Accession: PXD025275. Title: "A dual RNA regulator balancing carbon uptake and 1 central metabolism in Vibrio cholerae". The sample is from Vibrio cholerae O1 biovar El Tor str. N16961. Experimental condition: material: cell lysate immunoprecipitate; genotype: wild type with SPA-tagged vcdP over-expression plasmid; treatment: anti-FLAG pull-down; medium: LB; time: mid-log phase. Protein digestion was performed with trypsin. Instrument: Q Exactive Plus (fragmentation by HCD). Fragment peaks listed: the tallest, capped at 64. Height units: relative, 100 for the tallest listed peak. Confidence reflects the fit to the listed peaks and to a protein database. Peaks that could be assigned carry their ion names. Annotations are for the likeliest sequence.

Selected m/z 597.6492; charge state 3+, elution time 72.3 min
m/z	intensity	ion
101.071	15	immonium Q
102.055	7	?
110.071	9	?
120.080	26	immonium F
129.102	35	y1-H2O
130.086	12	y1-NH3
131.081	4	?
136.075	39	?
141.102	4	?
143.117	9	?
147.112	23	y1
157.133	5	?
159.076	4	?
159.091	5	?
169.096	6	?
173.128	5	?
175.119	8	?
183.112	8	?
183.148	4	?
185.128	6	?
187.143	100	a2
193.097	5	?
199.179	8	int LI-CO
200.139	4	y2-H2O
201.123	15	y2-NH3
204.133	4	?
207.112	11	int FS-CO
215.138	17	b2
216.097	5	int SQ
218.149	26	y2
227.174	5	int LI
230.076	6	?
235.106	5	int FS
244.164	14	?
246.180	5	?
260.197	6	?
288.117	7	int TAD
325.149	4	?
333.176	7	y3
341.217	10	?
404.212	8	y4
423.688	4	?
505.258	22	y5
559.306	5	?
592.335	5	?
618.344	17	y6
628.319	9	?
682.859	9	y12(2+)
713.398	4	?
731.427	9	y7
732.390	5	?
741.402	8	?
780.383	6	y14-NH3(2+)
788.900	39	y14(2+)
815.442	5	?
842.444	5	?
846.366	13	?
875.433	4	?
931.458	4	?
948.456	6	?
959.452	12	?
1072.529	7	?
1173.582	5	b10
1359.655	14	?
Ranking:
1. TLPDRDFSQLITADAK | near certain, 99%
PTMs: none | Elemental formula: C78H127N21O27 | Calculated mass: 1789.9210 Da | Error: +2.6 ppm | Matched intensity: 60% | Backbone bonds with an ion: 9 of 15 | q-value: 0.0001 | Precursor neutral mass: 1789.926 Da